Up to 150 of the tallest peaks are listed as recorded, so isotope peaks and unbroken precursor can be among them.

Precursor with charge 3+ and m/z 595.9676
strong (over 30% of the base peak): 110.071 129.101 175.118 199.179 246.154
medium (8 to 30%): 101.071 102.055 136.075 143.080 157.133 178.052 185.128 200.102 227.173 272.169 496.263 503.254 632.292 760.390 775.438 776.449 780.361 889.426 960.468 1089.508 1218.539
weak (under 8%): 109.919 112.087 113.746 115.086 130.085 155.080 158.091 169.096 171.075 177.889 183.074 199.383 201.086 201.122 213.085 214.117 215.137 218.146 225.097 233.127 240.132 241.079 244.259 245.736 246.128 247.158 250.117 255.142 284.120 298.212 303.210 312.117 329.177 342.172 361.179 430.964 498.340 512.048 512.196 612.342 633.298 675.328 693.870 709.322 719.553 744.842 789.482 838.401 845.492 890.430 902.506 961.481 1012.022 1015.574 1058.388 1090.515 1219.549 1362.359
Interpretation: LLAAAQEEAEKEAADAR
P(correct): 99%
Elemental formula: C74H124N22O29; Theoretical neutral mass: 1784.8905 Da; Bond coverage: 13 of 16; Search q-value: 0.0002; Protein match: Peptide chain release factor 1 (prfA, Q9K4E4); Residues: 280-296; Species: Streptomyces coelicolor; Observed mass: 1784.881 Da
Interpreted peaks: 246.15: y2, 199.18: a2, 175.12: y1, 227.17: b2, 760.39: y7, 143.08: internal AA, 503.25: y5, 960.47: y9, 200.10: internal AQ, 185.13: internal LA, 889.43: y8, 1089.51: y10, 157.13: internal LA-CO, 632.29: y6, 780.36: y15^2+, 101.07: imm Q, 102.06: imm E, 1218.54: y11, 158.09: y1-NH3, 115.09: internal AA-CO, 214.12: internal AAA, 1090.52: y10 isotope, 247.16: y2 isotope, 298.21: b3, 361.18: y3, 183.07: internal EA-H2O, 342.17: internal AAAQ, 890.43: y8 isotope, 709.32: y13^2+, 201.09: internal EA, 633.30: y6 isotope, 744.84: y14^2+, 1219.55: y11 isotope, 329.18: internal AEK, 112.09: imm R-NH3

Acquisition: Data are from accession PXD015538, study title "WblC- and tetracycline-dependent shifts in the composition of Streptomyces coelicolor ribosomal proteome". The sample was obtained from Streptomyces coelicolor A3(2). Sample conditions: strain: A3(2); material: 70S ribosome fraction; genotype: wild type; treatment: untreated. Digestion: trypsin. Fragment spectra were generated by HCD and measured on Q Exactive.